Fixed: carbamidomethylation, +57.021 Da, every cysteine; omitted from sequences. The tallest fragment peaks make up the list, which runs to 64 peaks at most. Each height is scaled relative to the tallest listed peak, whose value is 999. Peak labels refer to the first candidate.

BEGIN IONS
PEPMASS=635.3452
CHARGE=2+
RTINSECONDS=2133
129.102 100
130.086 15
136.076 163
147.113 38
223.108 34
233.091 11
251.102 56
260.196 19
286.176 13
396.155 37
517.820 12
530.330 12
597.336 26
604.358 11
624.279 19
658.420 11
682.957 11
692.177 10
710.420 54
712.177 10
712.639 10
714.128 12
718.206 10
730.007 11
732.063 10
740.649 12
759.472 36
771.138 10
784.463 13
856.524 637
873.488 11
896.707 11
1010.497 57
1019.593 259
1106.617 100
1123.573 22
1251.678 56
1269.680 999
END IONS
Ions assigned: 147.113 y1 +K, 260.196 y2 +L, 530.330 y5 +QAA, 658.420 y6 +K, 759.472 y7 +T, 856.524 y8 +P, 1019.593 y9 +Y, 1106.617 y10 +S, 251.102 b2 +YS, 1010.497 b9, 1123.573 b10 +L, 129.102 y1-H2O, 130.086 y1-NH3, 233.091 b2-H2O, 396.155 b3-H2O, 223.108 a2, 1269.680 prec, 597.336 int PTKQAA, 136.076 immonium Y
Putative peptide: YSYPTKQAALK [near certain, 99%]
Monoisotopic mass: 1268.6765 Da | Intensity explained: 90% | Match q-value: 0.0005 | Protein match: Sodium-coupled neutral amino acid symporter 2 (SLC38A2, Q96QD8) | Precursor neutral mass: 1268.676 Da | Residues whose order the peaks leave open: Q7-A9

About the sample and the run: The origin of the sample is Homo sapiens. The sample: strain: Jurkat; material: cells; health: T-cell acute lymphoblastic leukemia; treatment: lysis with Triton X-100; dose: 0.113% (w/v); detergent concentration: high relative to critical micelle concentration; extract: HLA class I immunoprecipitation (W6/32); fraction: pooled odd fractions. Protease: none. Instrument for these spectra: Orbitrap Fusion Lumos.